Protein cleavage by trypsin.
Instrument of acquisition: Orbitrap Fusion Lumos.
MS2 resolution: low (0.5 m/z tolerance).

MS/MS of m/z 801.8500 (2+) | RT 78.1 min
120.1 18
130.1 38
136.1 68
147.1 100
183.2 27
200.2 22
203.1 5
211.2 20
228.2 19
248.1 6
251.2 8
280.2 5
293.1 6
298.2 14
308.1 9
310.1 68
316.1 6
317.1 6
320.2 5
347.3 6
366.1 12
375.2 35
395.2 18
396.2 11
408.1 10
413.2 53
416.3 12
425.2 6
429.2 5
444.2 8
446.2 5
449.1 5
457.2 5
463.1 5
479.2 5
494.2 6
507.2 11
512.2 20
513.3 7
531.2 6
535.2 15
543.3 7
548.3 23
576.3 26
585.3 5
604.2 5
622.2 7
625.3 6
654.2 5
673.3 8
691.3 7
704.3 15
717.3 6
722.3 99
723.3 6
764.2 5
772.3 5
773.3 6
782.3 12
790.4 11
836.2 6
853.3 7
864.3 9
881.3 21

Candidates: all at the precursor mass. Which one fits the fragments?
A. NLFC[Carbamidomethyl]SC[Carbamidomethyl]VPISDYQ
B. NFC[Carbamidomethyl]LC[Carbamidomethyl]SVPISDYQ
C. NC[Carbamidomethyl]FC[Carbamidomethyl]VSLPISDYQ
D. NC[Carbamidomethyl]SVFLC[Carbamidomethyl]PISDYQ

NLFC[Carbamidomethyl]SC[Carbamidomethyl]VPISDYQ, listed as A.

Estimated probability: 99%
Identified fragments: F immonium (120.1) | Y immonium (136.1) | y1 (147.1) | a2 (200.2) | b2-17 (211.2) | b2 (228.2) | y2-17 (293.1) | y2 (310.1) | a3 (347.3) | b3 (375.2) | y3-17 (408.1) | y3 (425.2) | y4-18 (494.2) | a4 (507.2) | y4 (512.2) | y4 13C (513.3) | b4 (535.2) | b5 (622.2) | y5 (625.3) | y6-18 (704.3) | y6 (722.3) | y6 13C (723.3) | b6 (782.3) | b7-17 (864.3) | b7 (881.3)